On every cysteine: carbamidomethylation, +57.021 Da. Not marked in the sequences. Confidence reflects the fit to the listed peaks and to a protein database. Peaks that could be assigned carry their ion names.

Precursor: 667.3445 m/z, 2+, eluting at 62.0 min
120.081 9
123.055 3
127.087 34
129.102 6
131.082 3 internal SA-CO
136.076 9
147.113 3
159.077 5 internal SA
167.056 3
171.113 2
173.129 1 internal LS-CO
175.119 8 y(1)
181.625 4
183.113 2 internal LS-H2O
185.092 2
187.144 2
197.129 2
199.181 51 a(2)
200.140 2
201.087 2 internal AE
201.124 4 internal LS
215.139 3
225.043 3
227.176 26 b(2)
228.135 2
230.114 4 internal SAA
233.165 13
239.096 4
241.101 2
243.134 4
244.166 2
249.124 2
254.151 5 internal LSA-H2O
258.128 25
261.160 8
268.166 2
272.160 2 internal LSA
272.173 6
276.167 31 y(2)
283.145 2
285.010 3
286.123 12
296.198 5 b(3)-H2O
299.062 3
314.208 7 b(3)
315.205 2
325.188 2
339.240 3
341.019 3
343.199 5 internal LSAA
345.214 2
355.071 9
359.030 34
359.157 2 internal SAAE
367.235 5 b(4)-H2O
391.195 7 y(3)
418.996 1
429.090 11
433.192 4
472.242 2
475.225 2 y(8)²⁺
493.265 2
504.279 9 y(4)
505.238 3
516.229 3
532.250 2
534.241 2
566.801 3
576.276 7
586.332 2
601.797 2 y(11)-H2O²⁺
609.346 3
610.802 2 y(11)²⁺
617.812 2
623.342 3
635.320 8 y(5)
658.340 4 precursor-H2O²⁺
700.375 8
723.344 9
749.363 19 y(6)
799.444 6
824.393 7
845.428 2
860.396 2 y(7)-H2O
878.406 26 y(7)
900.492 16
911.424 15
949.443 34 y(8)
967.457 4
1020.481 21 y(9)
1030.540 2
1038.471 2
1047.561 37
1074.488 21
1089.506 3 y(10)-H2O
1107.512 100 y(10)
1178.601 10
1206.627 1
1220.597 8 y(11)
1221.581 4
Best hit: ILSAAENMLDTR (confidence 0.99)
Elemental formula: C55H96N16O20S
Calculated mass: 1332.6708 Da
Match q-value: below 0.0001
Precursor neutral mass: 1332.674 Da
Further peaks fit a co-eluting peptide: LFYSTFATNDR/2 at m/z 667.82, with b(2) 261.160, y(4) 505.238, y(5) 576.276, y(6) 723.344, y(7) 824.393, y(8) 911.424, y(9) 1074.488

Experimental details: Sampled organism(s): Cricetulus griseus. Conditions of this sample: strain: CHO-K1GS (non-antibody producing); material: cell pellet; medium: CD FortiCHO with 4 mM L-glutamine; treatment: cycloheximide before harvest; dose: 100 µg/ml for 5 min; time: 96 h (exponential phase). Protein digestion was performed with trypsin. Which instrument and fragmentation? Orbitrap Eclipse and HCD.